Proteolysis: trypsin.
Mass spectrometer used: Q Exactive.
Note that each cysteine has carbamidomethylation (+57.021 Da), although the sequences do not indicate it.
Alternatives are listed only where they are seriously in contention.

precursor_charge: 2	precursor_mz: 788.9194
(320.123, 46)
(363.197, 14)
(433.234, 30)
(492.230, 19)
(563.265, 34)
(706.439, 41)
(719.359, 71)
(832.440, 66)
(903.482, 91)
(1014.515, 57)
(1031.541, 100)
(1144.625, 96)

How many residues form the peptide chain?
Number of residues: 15.

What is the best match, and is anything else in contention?
1) TSMLLQALGVAESEK [99%]

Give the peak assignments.
1031.541 -> y10, 1144.625 -> y11, 903.482 -> y9, 719.359 -> y7, 832.440 -> y8, 1014.515 -> y10-NH3, 320.123 -> b3, 563.265 -> y5, 492.230 -> y4

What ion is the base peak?
m/z 1031.541 represents y10, namely the last 10 residues (QALGVAESEK), charge 1+.

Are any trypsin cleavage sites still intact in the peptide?
Count: 0.